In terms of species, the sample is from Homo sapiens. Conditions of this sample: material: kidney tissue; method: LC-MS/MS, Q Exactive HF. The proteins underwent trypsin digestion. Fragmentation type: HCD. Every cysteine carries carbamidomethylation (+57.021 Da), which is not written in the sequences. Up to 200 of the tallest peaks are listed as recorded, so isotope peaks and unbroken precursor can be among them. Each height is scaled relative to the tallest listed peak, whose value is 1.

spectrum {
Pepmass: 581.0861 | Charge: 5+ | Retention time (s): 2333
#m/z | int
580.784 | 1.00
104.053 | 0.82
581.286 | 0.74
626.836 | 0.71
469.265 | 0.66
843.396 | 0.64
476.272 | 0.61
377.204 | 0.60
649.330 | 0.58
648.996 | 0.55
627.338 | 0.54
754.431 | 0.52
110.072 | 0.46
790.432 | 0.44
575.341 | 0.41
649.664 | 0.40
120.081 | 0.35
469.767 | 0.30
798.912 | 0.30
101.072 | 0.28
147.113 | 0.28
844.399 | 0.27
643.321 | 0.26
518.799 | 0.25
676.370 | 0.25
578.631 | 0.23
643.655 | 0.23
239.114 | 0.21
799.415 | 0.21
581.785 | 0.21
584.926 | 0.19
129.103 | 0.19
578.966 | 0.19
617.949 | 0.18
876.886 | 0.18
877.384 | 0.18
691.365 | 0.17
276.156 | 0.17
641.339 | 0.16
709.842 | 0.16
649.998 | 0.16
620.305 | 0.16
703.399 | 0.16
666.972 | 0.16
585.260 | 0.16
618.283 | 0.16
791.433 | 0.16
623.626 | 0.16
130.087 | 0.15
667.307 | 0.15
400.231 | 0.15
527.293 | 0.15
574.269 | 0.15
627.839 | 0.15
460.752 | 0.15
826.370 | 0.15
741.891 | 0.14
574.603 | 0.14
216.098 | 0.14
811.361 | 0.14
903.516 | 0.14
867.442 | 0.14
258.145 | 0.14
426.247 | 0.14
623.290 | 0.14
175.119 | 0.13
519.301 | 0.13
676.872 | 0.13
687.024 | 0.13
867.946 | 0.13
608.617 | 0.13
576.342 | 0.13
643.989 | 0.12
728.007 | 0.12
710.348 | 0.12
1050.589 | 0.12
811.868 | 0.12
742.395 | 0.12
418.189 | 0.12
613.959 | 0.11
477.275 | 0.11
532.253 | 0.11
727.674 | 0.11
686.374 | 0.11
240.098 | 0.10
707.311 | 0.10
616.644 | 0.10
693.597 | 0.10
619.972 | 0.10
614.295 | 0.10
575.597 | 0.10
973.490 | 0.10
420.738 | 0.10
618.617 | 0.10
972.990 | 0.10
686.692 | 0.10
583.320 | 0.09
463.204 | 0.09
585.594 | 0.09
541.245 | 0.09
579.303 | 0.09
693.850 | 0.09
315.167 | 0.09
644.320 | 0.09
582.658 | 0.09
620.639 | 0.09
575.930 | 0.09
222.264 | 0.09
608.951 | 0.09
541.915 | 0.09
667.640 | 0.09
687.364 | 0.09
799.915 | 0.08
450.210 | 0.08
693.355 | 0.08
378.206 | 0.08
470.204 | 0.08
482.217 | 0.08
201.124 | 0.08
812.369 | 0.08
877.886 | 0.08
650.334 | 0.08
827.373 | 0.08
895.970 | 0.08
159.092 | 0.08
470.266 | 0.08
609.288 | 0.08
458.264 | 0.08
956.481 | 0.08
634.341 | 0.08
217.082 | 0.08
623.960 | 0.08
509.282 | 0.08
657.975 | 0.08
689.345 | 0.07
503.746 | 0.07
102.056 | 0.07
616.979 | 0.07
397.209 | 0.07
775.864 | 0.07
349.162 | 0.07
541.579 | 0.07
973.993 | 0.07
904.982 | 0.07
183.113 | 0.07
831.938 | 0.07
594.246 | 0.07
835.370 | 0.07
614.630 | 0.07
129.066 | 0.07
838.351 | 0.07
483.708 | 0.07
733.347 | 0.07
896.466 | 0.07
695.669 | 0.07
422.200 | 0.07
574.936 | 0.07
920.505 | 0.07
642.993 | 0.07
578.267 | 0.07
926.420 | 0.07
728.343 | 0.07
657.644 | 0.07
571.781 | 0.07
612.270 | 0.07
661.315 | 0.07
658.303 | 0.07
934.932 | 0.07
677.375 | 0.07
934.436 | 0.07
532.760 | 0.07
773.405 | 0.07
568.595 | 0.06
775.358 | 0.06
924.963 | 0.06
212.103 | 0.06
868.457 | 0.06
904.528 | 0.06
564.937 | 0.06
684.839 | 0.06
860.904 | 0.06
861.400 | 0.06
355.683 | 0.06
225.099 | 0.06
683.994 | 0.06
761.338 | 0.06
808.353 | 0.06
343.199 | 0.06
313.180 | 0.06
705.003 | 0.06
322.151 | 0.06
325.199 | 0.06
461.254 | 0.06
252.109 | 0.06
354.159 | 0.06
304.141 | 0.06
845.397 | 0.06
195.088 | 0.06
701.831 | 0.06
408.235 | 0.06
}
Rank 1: RPATTNSDIPNHNMVSEVPPERPSVR picked at isotope +1
Confidence in the match: moderate, 75%
Next best: RPATTNSDIPN(deam)HNMVSEVPPERPSVR, very weak, 10%
Protein: Pleckstrin homology domain-containing family A member 6 (PLEKHA6, Q9Y2H5) | Measured neutral mass: 2900.394 Da (M+1 peak)
Peak annotations, taking the likeliest candidate: 175.119 y1, 420.738 y7^2, 469.265 y8^2, 313.180 y8^3, 518.799 y9^2, 583.320 y10^2, 626.836 y11^2, 676.370 y12^2, 741.891 y13^2, 798.912 y14^2, 867.442 y15^2, 578.631 y15^3, 616.644 y16^3, 972.990 y17^2, 648.996 y17^3, 686.692 y18^3, 325.199 b3, 426.247 b4, 527.293 b5, 641.339 b6, 843.396 b8, 422.200 b8^2, 956.481 b9, 709.842 b13^2, 775.358 b14^2, 460.752 y8-NH3^2, 408.235 b4-H2O, 509.282 b5-H2O, 355.683 b7-H2O^2, 826.370 b8-NH3, 212.103 PN internal, 216.098 TN internal, 217.082 SE internal, 252.109 NH internal, 349.162 PNH internal, 463.204 PNHN internal, 482.217 HNMV internal, 594.246 PNHNM internal, 102.056 immonium E, 104.053 immonium M, 110.072 immonium H, 461.254 y8-NH3^2 13C, 469.767 y8^2 13C, 470.266 y8^2 13C2, 519.301 y9^2 13C, 578.966 y15^3 13C, 579.303 y15^3 13C2, 616.979 y16^3 13C, 627.338 y11^2 13C, 627.839 y11^2 13C2, 649.330 y17^3 13C, 649.664 y17^3 13C2, 649.998 y17^3 13C3, 676.872 y12^2 13C, 677.375 y12^2 13C2, 687.024 y18^3 13C, 687.364 y18^3 13C2, 710.348 b13^2 13C, 742.395 y13^2 13C, 775.864 b14^2 13C, 799.415 y14^2 13C, 799.915 y14^2 13C2, 827.373 b8-NH3 13C, 844.399 b8 13C, 845.397 b8 13C2, 867.946 y15^2 13C, 973.490 y17^2 13C, 973.993 y17^2 13C2